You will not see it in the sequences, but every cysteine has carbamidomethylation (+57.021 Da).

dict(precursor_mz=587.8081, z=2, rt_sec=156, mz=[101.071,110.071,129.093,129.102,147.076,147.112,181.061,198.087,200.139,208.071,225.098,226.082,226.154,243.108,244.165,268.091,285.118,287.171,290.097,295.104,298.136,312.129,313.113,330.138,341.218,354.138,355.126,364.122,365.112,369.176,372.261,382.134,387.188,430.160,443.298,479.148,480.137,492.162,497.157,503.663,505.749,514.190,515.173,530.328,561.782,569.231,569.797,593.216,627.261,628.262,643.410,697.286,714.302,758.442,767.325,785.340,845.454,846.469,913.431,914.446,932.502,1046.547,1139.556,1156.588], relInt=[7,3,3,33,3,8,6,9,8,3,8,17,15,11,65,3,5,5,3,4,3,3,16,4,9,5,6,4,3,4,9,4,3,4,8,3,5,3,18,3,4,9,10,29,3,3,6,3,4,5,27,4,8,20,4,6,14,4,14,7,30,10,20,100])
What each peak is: y1 at 147.112 | y2 at 244.165 | y3 at 372.261 | y4 at 443.298 | y5 at 530.328 | y6 at 643.410 | y7 at 758.442 | y9 at 932.502 | y10 at 1046.547 | b2 at 243.108 | b3 at 330.138 | y1-H2O at 129.102 | y2-H2O at 226.154 | b2-H2O at 225.098 | b2-NH3 at 226.082 | b3-H2O at 312.129 | b3-NH3 at 313.113 | b5-H2O at 514.190 | b5-NH3 at 515.173 | b6-NH3 at 628.262 | b7-H2O at 714.302 | b8-H2O at 785.340 | b9-H2O at 913.431 | b10-H2O²⁺ at 505.749 | a1 at 101.071 | int. AK at 200.139 | int. SAK at 287.171 | int. SSD at 290.097 | int. DLSA at 387.188
Candidate sequences: {"QNSSDLSAKPK": "high, 99%"}
Molecular formula: C48H83N15O19
Matched intensity: 58%
Bond coverage: 10 of 10

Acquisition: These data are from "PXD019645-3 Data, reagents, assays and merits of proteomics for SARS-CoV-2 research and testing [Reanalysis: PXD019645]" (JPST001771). Conditions of this sample: material: cells. Proteins were subjected to digestion with trypsin. Instrument of acquisition: Orbitrap Fusion Lumos.